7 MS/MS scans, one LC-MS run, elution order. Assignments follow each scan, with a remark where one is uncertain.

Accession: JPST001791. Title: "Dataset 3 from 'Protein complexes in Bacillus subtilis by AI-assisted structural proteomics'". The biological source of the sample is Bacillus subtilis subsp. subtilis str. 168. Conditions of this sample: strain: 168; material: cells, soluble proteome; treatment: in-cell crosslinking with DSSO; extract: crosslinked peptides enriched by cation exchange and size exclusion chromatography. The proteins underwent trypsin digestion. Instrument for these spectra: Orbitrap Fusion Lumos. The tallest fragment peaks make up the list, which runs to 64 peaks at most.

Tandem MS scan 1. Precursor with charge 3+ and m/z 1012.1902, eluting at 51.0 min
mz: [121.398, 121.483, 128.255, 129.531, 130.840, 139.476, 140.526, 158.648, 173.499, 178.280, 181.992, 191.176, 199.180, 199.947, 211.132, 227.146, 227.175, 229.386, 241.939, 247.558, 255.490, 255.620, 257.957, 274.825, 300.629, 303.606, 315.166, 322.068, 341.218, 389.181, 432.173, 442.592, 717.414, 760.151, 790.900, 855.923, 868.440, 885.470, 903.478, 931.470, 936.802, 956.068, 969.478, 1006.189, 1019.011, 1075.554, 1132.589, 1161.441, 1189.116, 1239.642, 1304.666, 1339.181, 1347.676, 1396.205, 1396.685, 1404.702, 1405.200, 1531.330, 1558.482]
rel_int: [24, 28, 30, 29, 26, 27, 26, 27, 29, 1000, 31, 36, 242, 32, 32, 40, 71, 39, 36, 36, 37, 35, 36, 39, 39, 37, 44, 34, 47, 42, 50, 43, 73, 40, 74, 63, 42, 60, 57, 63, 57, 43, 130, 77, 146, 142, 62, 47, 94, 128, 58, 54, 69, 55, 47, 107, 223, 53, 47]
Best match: LINSETNLLVLDEPTNHLDADAKEELK (high)
Bonds covered: 10 of 26 | Source protein: Uncharacterized ABC transporter ATP-binding protein YfmM (yfmM, O34512)
Labelled peaks: 199.180 [a2], 227.175 [b2], 315.166 [int. INS], 341.218 [b3], 432.173 [int. NSET], 717.414 [y6], 790.900 [y14++], 868.440 [b8-NH3], 885.470 [b8], 903.478 [y8], 936.802 [y25+++], 969.478 [y17++], 1006.189 [parent-H2O+++], 1019.011 [y18++], 1075.554 [y19++], 1189.116 [y21++], 1239.642 [y22++], 1347.676 [y24++], 1404.702 [y25++], 1405.200 [y25++ M+1]

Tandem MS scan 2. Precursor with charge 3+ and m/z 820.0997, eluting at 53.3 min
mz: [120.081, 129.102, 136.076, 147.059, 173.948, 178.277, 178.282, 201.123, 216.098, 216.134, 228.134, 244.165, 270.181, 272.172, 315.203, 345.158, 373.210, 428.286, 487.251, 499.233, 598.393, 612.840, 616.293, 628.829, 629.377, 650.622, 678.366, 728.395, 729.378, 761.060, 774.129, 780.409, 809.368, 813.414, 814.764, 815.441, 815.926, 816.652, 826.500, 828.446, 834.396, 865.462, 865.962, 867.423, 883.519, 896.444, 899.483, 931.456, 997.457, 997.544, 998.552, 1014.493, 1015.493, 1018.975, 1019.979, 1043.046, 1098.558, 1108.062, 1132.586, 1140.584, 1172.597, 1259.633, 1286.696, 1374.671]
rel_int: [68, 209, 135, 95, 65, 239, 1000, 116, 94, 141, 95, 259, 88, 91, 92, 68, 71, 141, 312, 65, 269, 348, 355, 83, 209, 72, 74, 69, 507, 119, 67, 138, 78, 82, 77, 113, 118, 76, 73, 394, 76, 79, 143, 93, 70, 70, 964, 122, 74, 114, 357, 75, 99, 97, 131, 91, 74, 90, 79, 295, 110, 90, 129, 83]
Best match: SKVIGIDLGTTNSC[+71.0371]VAVLEGGEPK (high)
Source protein: Chaperone protein DnaK (dnaK, P17820)
Labelled peaks: 129.102 [y1-H2O], 216.098 [int. TN], 216.134 [b2], 244.165 [y2], 270.181 [int. VIG], 315.203 [b3], 345.158 [int. C[+71.0371]VA], 373.210 [y3], 428.286 [b4], 487.251 [y5], 598.393 [b6], 616.293 [y6], 729.378 [y7], 780.409 [b15++], 815.926 [b16++], 826.500 [b8], 828.446 [y8], 865.462 [b17++], 865.962 [b17++ M+1], 883.519 [b9], 899.483 [y9], 998.552 [y10], 1108.062 [b22++], 1172.597 [y11], 1259.633 [y12], 1286.696 [b13]

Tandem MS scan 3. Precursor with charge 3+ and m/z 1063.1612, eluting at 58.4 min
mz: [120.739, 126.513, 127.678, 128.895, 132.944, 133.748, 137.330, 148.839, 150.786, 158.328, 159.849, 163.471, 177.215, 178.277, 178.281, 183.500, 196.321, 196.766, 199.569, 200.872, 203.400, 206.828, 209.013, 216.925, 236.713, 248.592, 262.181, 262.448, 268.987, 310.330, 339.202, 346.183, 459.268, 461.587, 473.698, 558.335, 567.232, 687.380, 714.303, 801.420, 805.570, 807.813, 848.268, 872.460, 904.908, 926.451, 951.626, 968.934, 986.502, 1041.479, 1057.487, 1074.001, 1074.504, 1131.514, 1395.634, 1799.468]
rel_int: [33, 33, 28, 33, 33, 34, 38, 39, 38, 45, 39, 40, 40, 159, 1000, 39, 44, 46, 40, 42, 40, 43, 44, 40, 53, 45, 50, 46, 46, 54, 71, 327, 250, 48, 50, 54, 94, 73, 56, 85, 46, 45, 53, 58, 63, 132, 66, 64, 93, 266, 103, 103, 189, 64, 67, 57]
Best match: WHDQFIVDPIQGGAGTSM(+15.99)NMNANEVIGNR (low) / WHDQFIVDPIQGGAGTSMNM(+15.99)NANEVIGNR (low)
The peaks do not settle the modification site.
Source protein: Aspartate ammonia-lyase (ansB, P26899)
Labelled peaks under the best match: 339.202 [int. PIQ], 346.183 [y3], 459.268 [y4], 558.335 [y5], 567.232 [b4], 687.380 [y6], 714.303 [b5], 801.420 [y7], 872.460 [y8], 904.908 [y18++], 926.451 [b7], 968.934 [y19++], 986.502 [y9], 1041.479 [b8], 1057.487 [parent-NH3+++], 1074.001 [y21++], 1074.504 [y21++ M+1], 1131.514 [y22++]

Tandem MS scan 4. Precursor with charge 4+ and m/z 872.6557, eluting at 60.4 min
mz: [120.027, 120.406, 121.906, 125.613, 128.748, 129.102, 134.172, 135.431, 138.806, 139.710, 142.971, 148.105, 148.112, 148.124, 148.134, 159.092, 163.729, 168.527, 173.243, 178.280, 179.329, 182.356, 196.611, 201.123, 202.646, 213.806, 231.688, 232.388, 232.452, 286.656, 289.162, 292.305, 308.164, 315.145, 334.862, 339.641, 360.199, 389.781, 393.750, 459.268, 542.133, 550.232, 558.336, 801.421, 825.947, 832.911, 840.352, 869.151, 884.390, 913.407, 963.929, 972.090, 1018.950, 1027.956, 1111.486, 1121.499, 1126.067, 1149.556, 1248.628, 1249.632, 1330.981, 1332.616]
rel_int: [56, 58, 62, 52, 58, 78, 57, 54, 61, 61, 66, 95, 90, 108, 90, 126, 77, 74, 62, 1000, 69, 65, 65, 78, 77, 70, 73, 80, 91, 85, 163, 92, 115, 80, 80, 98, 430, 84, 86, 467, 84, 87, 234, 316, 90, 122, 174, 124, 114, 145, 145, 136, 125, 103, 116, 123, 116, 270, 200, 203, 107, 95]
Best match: GKYDDNFPLVVWQTGSGTQSNMNM(+15.99)NEVVANR (low) / GKYDDNFPLVVWQTGSGTQSNM(+15.99)NMNEVVANR (very low)
The peaks do not settle the modification site.
Source protein: Fumarate hydratase class II (fumC, P07343)
Labelled peaks under the best match: 159.092 [imm(W)], 289.162 [y2], 360.199 [y3], 459.268 [y4], 558.336 [y5], 801.421 [y7], 840.352 [b7], 884.390 [y16++], 1018.950 [y19-NH3++], 1111.486 [y20-H2O++], 1149.556 [b10], 1248.628 [b11], 1249.632 [b11 M+1]

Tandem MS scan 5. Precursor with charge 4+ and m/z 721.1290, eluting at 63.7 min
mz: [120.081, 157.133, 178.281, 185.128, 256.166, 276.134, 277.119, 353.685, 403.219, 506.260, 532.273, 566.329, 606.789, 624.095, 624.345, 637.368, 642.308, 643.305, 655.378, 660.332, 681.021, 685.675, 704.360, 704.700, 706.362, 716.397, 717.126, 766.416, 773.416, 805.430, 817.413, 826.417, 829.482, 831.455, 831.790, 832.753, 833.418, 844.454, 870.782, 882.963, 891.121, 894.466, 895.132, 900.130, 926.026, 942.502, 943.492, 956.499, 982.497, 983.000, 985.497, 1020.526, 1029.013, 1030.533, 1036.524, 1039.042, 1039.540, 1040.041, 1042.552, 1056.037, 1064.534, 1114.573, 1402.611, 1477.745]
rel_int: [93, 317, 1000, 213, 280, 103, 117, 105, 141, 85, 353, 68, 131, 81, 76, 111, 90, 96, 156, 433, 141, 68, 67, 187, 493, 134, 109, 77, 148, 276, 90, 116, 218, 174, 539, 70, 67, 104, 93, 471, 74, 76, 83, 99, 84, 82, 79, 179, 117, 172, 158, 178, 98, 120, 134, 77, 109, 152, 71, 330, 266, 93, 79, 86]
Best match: ALAIGGTAVGTGINAHPEFGELVSEEITK (high)
Bonds covered: 9 of 28 | Source protein: Fumarate hydratase class II (fumC, P07343)
Labelled peaks: 120.081 [imm(F)], 157.133 [a2], 185.128 [b2], 256.166 [b3], 353.685 [y6++], 403.219 [y7++], 566.329 [b7-H2O], 637.368 [b8-H2O], 655.378 [b8], 706.362 [y6], 805.430 [y7], 982.497 [b21++], 983.000 [b21++ M+1], 985.497 [y18++], 1030.533 [y9-NH3], 1039.042 [b22++], 1039.540 [b22++ M+1], 1040.041 [b22++ M+2], 1064.534 [y20++], 1477.745 [y13]

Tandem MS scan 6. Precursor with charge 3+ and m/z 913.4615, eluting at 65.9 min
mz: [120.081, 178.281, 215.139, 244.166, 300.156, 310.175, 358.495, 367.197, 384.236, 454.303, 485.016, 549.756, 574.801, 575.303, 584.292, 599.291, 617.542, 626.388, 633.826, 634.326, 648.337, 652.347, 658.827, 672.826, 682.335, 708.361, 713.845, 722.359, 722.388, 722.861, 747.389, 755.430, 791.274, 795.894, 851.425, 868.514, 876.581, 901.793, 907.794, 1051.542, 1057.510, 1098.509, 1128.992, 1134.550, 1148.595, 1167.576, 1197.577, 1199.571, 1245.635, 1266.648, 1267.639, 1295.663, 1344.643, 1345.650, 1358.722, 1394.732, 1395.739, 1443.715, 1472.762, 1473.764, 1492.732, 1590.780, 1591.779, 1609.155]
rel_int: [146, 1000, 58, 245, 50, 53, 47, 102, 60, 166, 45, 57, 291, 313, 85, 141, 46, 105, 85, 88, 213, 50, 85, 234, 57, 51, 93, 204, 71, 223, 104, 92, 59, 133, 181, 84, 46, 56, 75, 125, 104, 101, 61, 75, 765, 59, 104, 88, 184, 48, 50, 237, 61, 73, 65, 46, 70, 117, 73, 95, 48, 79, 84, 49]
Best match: APDSEIKGDANVFVFPSLEAGNIGYK (high)
Bonds covered: 10 of 25 | Source protein: Phosphate acetyltransferase (pta, P39646)
Labelled peaks: 120.081 [imm(F)], 310.175 [y2], 367.197 [y3], 549.756 [b11++], 574.801 [y11++], 575.303 [y11++ M+1], 599.291 [b12++], 648.337 [y12++], 672.826 [b13++], 713.845 [b14-NH3++], 722.359 [b14++], 722.388 [y7], 722.861 [b14++ M+1], 795.894 [b15++], 851.425 [y8], 907.794 [parent-NH3+++], 1051.542 [y10], 1098.509 [b11], 1148.595 [y11], 1197.577 [b12], 1295.663 [y12], 1344.643 [b13], 1345.650 [b13 M+1], 1394.732 [y13], 1395.739 [y13 M+1], 1443.715 [b14], 1590.780 [b15], 1591.779 [b15 M+1]

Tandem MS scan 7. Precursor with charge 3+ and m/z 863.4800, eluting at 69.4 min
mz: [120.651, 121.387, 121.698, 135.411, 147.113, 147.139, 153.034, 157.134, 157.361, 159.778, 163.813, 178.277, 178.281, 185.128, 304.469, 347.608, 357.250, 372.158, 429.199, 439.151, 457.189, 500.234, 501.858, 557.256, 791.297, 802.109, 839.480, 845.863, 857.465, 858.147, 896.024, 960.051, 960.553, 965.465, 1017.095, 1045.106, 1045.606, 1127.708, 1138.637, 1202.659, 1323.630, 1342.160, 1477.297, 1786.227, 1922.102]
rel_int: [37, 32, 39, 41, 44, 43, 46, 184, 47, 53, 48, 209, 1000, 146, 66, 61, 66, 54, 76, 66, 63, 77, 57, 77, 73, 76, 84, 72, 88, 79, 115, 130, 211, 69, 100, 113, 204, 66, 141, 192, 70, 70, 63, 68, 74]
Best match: ALEDAGIQIIQVDEPALREGLPLK (high)
Bonds covered: 9 of 23 | Source protein: 5-methyltetrahydropteroyltriglutamate--homocysteine methyltransferase (metE, P80877)
Labelled peaks: 147.113 [y1], 157.134 [a2], 185.128 [b2], 357.250 [y3], 429.199 [b4], 500.234 [b5], 557.256 [b6], 802.109 [y22+++], 839.480 [y15++], 896.024 [y16++], 960.051 [y17++], 960.553 [y17++ M+1], 1045.106 [y19++], 1045.606 [y19++ M+1], 1202.659 [y22++]